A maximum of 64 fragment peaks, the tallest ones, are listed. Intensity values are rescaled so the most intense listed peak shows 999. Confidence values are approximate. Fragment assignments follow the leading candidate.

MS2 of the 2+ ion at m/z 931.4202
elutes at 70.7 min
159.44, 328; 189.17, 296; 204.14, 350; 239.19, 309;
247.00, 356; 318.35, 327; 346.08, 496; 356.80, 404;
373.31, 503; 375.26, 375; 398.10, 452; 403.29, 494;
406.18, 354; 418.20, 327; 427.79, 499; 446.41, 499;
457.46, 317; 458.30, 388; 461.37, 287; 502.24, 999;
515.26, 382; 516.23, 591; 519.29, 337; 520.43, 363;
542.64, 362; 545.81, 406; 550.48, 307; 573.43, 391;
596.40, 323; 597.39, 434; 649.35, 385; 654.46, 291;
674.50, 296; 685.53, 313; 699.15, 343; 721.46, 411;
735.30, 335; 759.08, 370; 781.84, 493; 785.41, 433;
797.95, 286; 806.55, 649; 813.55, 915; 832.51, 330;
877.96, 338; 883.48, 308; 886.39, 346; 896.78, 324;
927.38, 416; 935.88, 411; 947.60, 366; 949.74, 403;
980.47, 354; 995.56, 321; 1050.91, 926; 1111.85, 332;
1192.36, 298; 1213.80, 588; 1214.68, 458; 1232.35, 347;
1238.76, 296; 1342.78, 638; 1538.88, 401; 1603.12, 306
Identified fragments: 204.14 y2 +GK | 418.20 y4 +VN(deam) | 519.29 y5 +T | 806.55 y8 +SSL | 935.88 y9 +E | 1050.91 y10 +D | 1213.80 y11 +Y | 1342.78 y12 +E | 721.46 y13(2+) +V | 520.43 b5 | 649.35 b6 +E | 927.38 b8 +YD | 403.29 b4-18 | 1214.68 y11 isotope
What it could be: {"FDGTVEYDESSLTVN(deam)GK": 0.85}
Chemical formula: C80H120N18O33
Theoretical neutral mass: 1860.8265 Da
Precursor error: -0.4 ppm
Explained intensity: 26%
Cleavages seen: 9 of 16
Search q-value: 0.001
Organism: Deinococcus radiodurans
Order taken from the database: F1-T4, S10-L12, V14-N15, G16-K17

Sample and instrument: The protease used was trypsin. The spectra were recorded with HCD fragmentation. Expect fragment mass errors of up to 0.5 m/z.